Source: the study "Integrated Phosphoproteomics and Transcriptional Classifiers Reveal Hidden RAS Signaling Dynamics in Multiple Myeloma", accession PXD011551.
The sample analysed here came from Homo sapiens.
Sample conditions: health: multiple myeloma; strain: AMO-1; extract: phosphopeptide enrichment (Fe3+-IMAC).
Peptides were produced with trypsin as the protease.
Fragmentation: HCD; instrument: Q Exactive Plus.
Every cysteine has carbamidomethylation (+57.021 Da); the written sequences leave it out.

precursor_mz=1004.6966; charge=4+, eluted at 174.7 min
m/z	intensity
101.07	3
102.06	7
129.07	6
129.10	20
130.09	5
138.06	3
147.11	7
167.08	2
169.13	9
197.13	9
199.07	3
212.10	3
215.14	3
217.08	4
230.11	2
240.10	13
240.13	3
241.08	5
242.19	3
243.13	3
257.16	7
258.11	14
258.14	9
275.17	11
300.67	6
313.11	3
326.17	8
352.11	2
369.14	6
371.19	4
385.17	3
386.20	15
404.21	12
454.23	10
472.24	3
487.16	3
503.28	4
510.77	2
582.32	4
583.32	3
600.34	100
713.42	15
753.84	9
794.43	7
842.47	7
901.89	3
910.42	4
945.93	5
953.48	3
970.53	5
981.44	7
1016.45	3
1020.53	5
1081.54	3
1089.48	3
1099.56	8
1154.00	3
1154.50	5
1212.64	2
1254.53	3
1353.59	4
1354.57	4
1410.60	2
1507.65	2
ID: LKNGFPHPEPDCNPSEAASEESNS(+79.97)EIEQEIPVEQK (55%); alternatively LKNGFPHPEPDCNPSEAASEES(+79.97)NSEIEQEIPVEQK (40%)
Positional isomers that this scan does not fully resolve.
Assigned peaks, taking the likeliest candidate: imm Q 101.07, imm E 102.06, y1-H2O 129.10, y1-NH3 130.09, y1 147.11, internal-PV-CO 169.13, internal-PV 197.13, internal-SE-H2O 199.07, internal-NP 212.10, internal-EI-CO 215.14, internal-SE 217.08, internal-AAS 230.11, internal-EQ-H2O 240.10, b2 242.19, internal-EI 243.13, y2-H2O 257.16, internal-EQ 258.11, y2-NH3 258.14, y2 275.17, y5^2 300.67, internal-PVE 326.17, internal-IEQ 371.19, internal-PSEA 385.17, y3-H2O 386.20, y3 404.21, internal-PVEQ 454.23, internal-PDCN 487.16, y4 503.28, b9^2 510.77, y5-H2O 582.32, y5-NH3 583.32, y5 600.34, y6 713.42, b13^2 753.84, b7 794.43, y7 842.47, b16-NH3^2 901.89, b16^2 910.42, b17^2 945.93, y8 970.53, b18^2 981.44, b19-NH3^2 1016.45, b9 1020.53, y9-H2O 1081.54, b20^2 1089.48, y9 1099.56, b21^2 1154.00, y20-H2O^2 1154.50, y10 1212.64, b23^2 1254.53, b25-H3PO4^2 1353.59